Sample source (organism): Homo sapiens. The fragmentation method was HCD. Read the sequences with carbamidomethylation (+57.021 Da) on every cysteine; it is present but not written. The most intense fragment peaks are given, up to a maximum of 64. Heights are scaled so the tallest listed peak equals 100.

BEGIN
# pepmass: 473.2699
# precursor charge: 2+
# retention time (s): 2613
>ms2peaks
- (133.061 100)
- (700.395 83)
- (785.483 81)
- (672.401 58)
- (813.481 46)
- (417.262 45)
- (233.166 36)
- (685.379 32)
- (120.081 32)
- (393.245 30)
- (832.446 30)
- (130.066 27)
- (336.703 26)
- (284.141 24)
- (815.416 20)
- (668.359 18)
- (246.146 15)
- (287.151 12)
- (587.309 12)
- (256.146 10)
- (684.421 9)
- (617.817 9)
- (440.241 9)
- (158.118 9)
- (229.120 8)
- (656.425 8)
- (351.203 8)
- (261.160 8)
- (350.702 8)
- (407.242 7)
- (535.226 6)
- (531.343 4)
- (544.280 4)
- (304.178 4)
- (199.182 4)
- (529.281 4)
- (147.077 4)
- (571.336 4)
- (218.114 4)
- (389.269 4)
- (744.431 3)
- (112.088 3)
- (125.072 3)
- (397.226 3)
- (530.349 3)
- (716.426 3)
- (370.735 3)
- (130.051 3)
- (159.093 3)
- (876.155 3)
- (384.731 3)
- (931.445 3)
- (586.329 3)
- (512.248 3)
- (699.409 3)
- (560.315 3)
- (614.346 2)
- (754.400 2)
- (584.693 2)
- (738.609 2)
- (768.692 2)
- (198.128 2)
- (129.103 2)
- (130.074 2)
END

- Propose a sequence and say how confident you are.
  LFRPWLN, probability 95%

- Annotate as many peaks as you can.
  112.088 [R-NH3 immonium], 120.081 [F immonium], 133.061 [y1+], 159.093 [W immonium], 229.120 [y2-NH3+], 233.166 [a2+], 246.146 [y2+], 256.146 [internal PW-CO], 261.160 [b2+], 284.141 [internal PW], 304.178 [internal FR], 350.702 [b5++], 389.269 [a3+], 397.226 [internal PWL], 407.242 [b6++], 417.262 [b3+], 440.241 [internal RPW], 512.248 [y4-NH3+], 529.281 [y4+], 587.309 [internal FRPW], 668.359 [y5-NH3+], 672.401 [a5+], 685.379 [y5+], 700.395 [b5+], 785.483 [a6+], 813.481 [b6+], 815.416 [y6-NH3+], 832.446 [y6+]

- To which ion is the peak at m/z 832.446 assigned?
  m/z 832.446 is y6+: the last 6 residues (FRPWLN), charge 1+.

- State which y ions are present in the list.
  y1, y2, y4, y5 and y6.

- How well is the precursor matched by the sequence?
  From the calculated m/z, 473.2689, an error of +2.1 ppm follows.